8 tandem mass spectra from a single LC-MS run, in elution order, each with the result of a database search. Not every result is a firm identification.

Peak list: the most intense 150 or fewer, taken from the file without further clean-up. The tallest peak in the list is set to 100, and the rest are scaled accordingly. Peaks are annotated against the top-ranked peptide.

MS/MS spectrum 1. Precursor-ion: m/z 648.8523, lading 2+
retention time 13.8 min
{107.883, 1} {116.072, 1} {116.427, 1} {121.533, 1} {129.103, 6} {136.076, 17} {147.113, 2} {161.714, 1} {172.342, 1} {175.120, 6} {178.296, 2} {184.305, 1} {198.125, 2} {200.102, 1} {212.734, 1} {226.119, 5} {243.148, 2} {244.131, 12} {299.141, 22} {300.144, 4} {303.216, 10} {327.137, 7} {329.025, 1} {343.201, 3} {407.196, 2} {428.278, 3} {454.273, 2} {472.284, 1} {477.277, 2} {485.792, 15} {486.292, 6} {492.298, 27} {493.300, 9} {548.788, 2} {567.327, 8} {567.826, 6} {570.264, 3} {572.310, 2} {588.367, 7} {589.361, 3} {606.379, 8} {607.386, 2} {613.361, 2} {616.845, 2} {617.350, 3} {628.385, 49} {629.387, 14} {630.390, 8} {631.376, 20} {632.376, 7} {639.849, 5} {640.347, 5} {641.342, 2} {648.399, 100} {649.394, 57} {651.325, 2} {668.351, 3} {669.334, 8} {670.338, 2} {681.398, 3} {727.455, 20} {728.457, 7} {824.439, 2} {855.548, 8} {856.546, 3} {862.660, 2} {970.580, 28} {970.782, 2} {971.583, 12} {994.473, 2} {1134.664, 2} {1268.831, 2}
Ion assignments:
  136.076 imm Y
  175.120 y1
  244.131 int N(deam)K
  299.141 a2
  300.144 a2 M+1
  303.216 y2
  327.137 b2
  343.201 int N(deam)KV
  407.196 int YN(deam)K
  428.278 y7(2+)
  454.273 int PVEK
  477.277 y8-NH3(2+)
  485.792 y8(2+)
  486.292 y8(2+) M+1
  567.327 y9(2+)
  567.826 y9(2+) M+1
  570.264 b4
  628.385 y5
  629.387 y5 M+1
  630.390 y5 M+2
  639.849 parent-H2O(2+)
  640.347 parent-NH3(2+)
  651.325 b5-H2O
  669.334 b5
  670.338 b5 M+1
  727.455 y6
  728.457 y6 M+1
  855.548 y7
  856.546 y7 M+1
  970.580 y8
  971.583 y8 M+1
Top hit: YYN(deam)KVPVEKR, 0.99
Chemical formula: C60H93N15O17; Monoisotopic mass: 1295.6874 Da; Protein match: DNA topoisomerase 1 (TOP1, P11387); Order not fixed by the main ion series: P6-E8

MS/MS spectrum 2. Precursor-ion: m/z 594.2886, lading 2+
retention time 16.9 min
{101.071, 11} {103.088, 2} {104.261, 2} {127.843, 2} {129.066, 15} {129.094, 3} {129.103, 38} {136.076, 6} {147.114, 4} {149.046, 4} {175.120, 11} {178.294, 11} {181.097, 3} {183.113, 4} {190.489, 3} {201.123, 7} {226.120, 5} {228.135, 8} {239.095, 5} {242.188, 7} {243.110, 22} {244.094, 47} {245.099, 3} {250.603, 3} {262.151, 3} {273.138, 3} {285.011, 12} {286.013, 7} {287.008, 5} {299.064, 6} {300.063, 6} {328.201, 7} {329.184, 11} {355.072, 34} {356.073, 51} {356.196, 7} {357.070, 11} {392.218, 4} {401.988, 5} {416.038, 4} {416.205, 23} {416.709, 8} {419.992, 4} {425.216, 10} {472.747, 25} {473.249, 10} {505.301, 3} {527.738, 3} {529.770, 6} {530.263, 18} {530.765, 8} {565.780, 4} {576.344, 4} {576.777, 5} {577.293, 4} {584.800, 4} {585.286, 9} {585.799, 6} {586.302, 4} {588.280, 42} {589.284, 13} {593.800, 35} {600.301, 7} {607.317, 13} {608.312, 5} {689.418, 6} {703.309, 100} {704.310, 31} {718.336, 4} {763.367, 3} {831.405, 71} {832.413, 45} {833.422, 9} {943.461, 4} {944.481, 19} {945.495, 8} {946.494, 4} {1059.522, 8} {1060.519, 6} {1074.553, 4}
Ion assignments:
  101.071 a2
  129.066 b2
  136.076 imm Y
  175.120 y1
  242.188 int LK
  244.094 b3
  245.099 b3 M+1
  262.151 y2
  416.205 y6(2+)
  416.709 y6(2+) M+1
  425.216 y3
  472.747 y7(2+)
  473.249 y7(2+) M+1
  530.263 y8(2+)
  530.765 y8(2+) M+1
  565.780 y9(2+)
  585.286 parent-H2O(2+)
  588.280 y4
  589.284 y4 M+1
  600.301 b6
  703.309 y5
  704.310 y5 M+1
  763.367 b7
  831.405 y6
  832.413 y6 M+1
  833.422 y6 M+2
  944.481 y7
  1059.522 y8
  1060.519 y8 M+1
Top hit: GAN(deam)LKDYYSR, 0.99
Chemical formula: C52H78N14O18; Monoisotopic mass: 1186.5619 Da; Protein match: ATP-dependent RNA helicase A (DHX9, Q08211); Order not fixed by the main ion series: none

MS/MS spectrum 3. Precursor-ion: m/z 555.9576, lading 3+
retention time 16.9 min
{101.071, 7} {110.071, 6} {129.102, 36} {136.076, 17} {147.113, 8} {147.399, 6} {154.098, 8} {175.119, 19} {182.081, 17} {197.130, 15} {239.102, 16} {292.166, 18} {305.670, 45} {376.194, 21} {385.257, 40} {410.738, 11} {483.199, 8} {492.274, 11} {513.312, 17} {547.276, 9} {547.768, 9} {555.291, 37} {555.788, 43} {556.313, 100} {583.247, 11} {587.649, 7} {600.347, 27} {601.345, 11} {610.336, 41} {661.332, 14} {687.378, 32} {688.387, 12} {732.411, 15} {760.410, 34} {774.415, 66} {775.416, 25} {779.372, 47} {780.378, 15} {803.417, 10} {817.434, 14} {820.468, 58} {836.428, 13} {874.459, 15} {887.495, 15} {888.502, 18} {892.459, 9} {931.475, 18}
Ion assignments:
  101.071 imm Q
  110.071 imm H
  175.119 y1
  292.166 y5-NH3(2+)
  385.257 y3
  513.312 y4
  583.247 b5
  600.347 y5
  601.345 y5 M+1
  687.378 y6
  688.387 y6 M+1
  774.415 y7
  775.416 y7 M+1
  779.372 b7
  780.378 b7 M+1
  887.495 y8
  892.459 b8
Top hit: SQ(deam)QHTPVLSSSQPLR, 0.60 or SQQ(deam)HTPVLSSSQPLR, 0.35
The doubt is over which residue is modified.
Protein match: TATA box-binding protein-associated factor RNA polymerase I subunit C (TAF1C, Q15572)

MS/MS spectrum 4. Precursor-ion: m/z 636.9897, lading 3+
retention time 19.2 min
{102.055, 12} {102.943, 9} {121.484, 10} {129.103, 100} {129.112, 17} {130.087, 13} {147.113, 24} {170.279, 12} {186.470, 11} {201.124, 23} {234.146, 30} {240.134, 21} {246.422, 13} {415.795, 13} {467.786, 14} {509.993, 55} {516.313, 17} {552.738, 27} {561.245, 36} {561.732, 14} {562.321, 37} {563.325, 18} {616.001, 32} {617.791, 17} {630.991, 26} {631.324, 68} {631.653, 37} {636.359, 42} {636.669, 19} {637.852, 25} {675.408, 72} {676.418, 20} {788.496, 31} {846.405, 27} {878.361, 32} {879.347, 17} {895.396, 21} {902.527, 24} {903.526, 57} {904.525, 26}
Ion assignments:
  102.055 imm E
  129.103 y1-H2O
  130.087 y1-NH3
  147.113 y1
  201.124 int LS
  234.146 y2
  240.134 b2-H2O
  516.313 y9(2+)
  552.738 b9-NH3(2+)
  561.245 b9(2+)
  562.321 y5
  563.325 y5 M+1
  617.791 b10(2+)
  630.991 parent-H2O(3+)
  631.324 parent-NH3(3+)
  631.653 parent-NH3(3+) M+1
  675.408 y6
  676.418 y6 M+1
  788.496 y7
  878.361 b7
  903.526 y8
  904.525 y8 M+1
Top hit: KEM(ox)TNEEKN(deam)IITNLSK, 0.80 or KEM(ox)TN(deam)EEKNIITNLSK, 0.10
The doubt is over which residue is modified.
Protein match: DNA topoisomerase 1 (TOP1, P11387)

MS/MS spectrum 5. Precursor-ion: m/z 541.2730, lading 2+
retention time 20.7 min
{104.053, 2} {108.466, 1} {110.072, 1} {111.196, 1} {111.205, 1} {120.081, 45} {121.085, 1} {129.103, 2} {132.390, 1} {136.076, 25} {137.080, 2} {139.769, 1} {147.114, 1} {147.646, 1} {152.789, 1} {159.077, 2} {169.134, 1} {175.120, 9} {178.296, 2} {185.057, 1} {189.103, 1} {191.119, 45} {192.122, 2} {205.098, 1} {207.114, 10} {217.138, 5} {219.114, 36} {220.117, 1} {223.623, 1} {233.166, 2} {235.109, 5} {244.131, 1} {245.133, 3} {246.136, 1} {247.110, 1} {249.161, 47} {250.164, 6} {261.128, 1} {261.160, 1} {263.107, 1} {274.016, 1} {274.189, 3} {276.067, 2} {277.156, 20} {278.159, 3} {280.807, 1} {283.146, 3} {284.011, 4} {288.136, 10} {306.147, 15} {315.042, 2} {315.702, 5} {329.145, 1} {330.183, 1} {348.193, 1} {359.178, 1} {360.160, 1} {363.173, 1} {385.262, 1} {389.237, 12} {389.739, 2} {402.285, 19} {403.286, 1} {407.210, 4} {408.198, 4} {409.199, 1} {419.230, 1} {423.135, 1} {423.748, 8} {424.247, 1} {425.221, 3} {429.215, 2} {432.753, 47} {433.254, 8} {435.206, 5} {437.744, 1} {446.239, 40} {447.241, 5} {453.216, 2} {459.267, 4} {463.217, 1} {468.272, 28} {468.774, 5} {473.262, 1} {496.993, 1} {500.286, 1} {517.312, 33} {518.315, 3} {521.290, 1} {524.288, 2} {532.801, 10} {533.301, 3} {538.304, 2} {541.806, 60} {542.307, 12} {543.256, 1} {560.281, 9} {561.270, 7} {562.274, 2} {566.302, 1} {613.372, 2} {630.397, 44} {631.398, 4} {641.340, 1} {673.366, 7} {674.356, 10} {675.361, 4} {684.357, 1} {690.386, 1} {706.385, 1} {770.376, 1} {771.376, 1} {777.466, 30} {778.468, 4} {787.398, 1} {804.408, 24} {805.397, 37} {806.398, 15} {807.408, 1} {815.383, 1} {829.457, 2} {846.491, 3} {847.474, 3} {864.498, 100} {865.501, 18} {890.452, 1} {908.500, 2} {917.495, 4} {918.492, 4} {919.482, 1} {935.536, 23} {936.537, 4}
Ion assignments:
  104.053 imm M
  136.076 imm Y
  137.080 imm Y M+1
  175.120 y1
  223.623 y4(2+)
  249.161 a2
  250.164 a2 M+1
  277.156 b2
  278.159 b2 M+1
  360.160 int MLN(deam)
  408.198 b3
  409.199 b3 M+1
  429.215 y4-NH3
  446.239 y4
  447.241 y4 M+1
  521.290 b4
  543.256 y5-H2O
  561.270 y5
  562.274 y5 M+1
  674.356 y6
  675.361 y6 M+1
  805.397 y7
  806.398 y7 M+1
  807.408 y7 M+2
Top hit: YIMLN(deam)PSSR, 0.90 or YIMLNPSSR with an M+1 precursor, 0.05
A deamidated peptide is hard to tell from a heavier isotope of the unmodified one.
Chemical formula: C47H76N12O15S; Monoisotopic mass: 1080.5274 Da; Protein match: DNA topoisomerase 1 (TOP1, P11387); Order not fixed by the main ion series: Y1-I2, P6-S8

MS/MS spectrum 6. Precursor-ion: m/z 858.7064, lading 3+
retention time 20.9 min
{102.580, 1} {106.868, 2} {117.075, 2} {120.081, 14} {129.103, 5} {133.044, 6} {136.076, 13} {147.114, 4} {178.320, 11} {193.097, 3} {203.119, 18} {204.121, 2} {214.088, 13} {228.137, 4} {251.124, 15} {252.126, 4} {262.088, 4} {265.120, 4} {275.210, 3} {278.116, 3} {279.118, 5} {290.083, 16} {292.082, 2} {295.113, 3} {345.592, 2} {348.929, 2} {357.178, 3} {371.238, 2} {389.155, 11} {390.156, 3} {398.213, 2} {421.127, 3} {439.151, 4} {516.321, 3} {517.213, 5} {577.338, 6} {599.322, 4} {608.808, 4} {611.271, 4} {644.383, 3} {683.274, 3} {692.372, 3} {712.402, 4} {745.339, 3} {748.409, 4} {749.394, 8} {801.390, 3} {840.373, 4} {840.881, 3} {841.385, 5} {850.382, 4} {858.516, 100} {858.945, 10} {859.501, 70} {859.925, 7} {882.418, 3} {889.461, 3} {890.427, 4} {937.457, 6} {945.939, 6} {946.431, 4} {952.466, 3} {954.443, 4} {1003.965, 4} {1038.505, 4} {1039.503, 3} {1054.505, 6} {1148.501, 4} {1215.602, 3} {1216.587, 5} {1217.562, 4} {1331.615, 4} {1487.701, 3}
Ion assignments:
  120.081 imm F
  129.103 y1-H2O
  133.044 imm C(cam)
  136.076 imm Y
  147.114 y1
  251.124 a2
  252.126 a2 M+1
  262.088 int GM(ox)G
  275.210 y2
  279.118 b2
  357.178 int EVQ
  389.155 int C(cam)EV
  390.156 int C(cam)EV M+1
  421.127 int MC(cam)E
  439.151 b3
  517.213 int C(cam)EVQ
  577.338 y5
  692.372 y6
  749.394 y7
  945.939 y17-NH3(2+)
  954.443 y17(2+)
  1003.965 y18(2+)
  1054.505 y10
  1148.501 y20(2+)
  1217.562 y11
  1331.615 y12
Top hit: FMC(cam)EVQVEGYNYTGM(ox)GN(deam)STNKK, 0.60 or FMC(cam)EVQ(deam)VEGYNYTGM(ox)GNSTNKK, 0.10 or FMC(cam)EVQVEGYN(deam)YTGM(ox)GNSTNKK, 0.10 or FMC(cam)EVQVEGYNYTGM(ox)GNSTN(deam)KK, 0.05 or none of these, 0.15
The doubt is over which residue is modified.
Protein match: ATP-dependent RNA helicase A (DHX9, Q08211)

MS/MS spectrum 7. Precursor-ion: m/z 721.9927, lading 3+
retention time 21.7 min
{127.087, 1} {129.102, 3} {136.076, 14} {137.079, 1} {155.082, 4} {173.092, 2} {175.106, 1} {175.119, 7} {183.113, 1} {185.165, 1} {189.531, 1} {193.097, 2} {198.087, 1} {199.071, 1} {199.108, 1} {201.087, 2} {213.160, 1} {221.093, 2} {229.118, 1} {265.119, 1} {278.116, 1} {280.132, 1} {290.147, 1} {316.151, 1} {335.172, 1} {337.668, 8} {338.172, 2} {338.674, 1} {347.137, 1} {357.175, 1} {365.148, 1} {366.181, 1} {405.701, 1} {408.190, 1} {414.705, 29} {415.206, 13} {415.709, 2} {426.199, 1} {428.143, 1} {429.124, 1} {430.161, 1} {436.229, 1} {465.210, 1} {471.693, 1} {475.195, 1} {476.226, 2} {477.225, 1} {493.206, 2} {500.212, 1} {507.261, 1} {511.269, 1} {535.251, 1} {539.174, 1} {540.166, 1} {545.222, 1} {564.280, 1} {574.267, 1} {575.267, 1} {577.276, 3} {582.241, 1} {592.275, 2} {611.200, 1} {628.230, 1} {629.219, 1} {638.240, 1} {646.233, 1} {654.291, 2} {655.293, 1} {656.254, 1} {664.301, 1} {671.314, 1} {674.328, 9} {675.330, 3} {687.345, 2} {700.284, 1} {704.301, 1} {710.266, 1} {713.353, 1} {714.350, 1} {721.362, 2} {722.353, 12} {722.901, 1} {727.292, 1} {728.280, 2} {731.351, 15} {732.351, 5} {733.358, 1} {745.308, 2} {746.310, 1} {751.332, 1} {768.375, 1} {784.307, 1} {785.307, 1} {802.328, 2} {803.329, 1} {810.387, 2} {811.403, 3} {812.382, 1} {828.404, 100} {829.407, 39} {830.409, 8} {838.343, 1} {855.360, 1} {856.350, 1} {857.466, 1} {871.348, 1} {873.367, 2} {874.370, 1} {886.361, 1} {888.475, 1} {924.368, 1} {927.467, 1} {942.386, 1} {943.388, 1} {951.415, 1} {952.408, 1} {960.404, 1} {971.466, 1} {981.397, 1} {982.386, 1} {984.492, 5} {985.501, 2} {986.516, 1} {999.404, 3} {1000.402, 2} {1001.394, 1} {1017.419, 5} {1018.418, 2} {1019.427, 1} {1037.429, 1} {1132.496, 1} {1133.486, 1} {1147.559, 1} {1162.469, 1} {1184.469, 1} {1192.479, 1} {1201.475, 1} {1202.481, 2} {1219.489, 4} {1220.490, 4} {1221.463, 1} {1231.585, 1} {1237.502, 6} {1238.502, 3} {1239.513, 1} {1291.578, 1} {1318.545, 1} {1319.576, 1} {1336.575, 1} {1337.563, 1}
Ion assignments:
  127.087 int PG-CO
  136.076 imm Y
  137.079 imm Y M+1
  155.082 int PG
  173.092 a2
  175.119 y1
  193.097 int GY-CO
  199.108 int PT
  201.087 b2
  221.093 int GY
  229.118 int EV
  278.116 int GYG
  280.132 y4-H2O(2+)
  290.147 y2
  316.151 int SEV
  337.668 y5(2+)
  338.172 y5(2+) M+1
  338.674 y5(2+) M+2
  357.175 y6-H2O(2+)
  365.148 int SGYG
  366.181 y6(2+)
  405.701 y7-H2O(2+)
  414.705 y7(2+)
  415.206 y7(2+) M+1
  415.709 y7(2+) M+2
  430.161 b4
  476.226 y3
  477.225 y3 M+1
  577.276 y4
  628.230 b6-H2O
  646.233 b6
  654.291 int PGPTWD
  655.293 int PGPTWD M+1
  674.328 y5
  675.330 y5 M+1
  727.292 b7-H2O
  728.280 b7-NH3
  731.351 y6
  732.351 y6 M+1
  733.358 y6 M+2
  745.308 b7
  746.310 b7 M+1
  784.307 b8-H2O
  785.307 b8-H2O M+1
  802.328 b8
  803.329 b8 M+1
  810.387 y7-H2O
  828.404 y7
  829.407 y7 M+1
  830.409 y7 M+2
  855.360 b9-H2O
  873.367 b9
  874.370 b9 M+1
  927.467 y8
  942.386 b10-H2O
  943.388 b10-H2O M+1
  960.404 b10
  984.492 y9
  985.501 y9 M+1
  999.404 b11-H2O
  1000.402 b11-H2O M+1
  1017.419 b11
  1018.418 b11 M+1
  1019.427 b11 M+2
  1147.559 y10
  1162.469 b12-H2O
  1219.489 b13-H2O
  1220.490 b13-H2O M+1
  1237.502 b13
  1238.502 b13 M+1
  1239.513 b13 M+2
  1318.545 b14-H2O
  1336.575 b14
Top hit: AENN(deam)SEVGASGYGVPGPTWDR, 0.50 or AEN(deam)NSEVGASGYGVPGPTWDR, 0.45
The doubt is over which residue is modified.
Protein match: ATP-dependent RNA helicase A (DHX9, Q08211)

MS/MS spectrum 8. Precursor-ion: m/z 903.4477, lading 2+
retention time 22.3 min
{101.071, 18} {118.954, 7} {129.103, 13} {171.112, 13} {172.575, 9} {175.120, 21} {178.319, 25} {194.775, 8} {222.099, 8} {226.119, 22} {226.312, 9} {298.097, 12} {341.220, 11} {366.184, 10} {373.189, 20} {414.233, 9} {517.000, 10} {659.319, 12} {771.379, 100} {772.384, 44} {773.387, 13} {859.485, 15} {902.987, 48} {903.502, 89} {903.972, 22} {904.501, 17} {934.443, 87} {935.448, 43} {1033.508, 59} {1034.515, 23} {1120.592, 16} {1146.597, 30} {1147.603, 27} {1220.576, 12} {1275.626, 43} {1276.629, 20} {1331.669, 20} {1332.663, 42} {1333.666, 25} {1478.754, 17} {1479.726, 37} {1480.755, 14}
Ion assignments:
  101.071 imm Q
  171.112 a2
  175.120 y1
  226.119 int PQ
  341.220 int QLV
  373.189 int PQF
  659.319 b6
  771.379 y8
  772.384 y8 M+1
  773.387 y8 M+2
  934.443 y9
  935.448 y9 M+1
  1033.508 y10
  1034.515 y10 M+1
  1146.597 y11
  1147.603 y11 M+1
  1331.669 y13
  1332.663 y13 M+1
  1333.666 y13 M+2
  1478.754 y14
Top hit: TPQFGQLVYPAGGAQDR with an M+1 precursor, 0.55 or TPQFGQ(deam)LVYPAGGAQDR, 0.30 or none of these, 0.15
A deamidated peptide is hard to tell from a heavier isotope of the unmodified one.
Protein match: TATA box-binding protein-associated factor RNA polymerase I subunit C (TAF1C, Q15572)

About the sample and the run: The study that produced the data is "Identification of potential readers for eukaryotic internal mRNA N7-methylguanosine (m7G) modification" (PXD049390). The sample comes from Homo sapiens. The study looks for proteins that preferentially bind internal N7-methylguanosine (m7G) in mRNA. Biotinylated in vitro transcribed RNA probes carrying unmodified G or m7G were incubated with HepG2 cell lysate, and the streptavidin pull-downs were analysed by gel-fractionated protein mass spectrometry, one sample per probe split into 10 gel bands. Experimental condition: strain: HepG2; material: cell lysate; extract: biotinylated RNA probe streptavidin pull-down; fraction: gel band 03. Proteins were cut into peptides with trypsin. MS used: Orbitrap Fusion Lumos.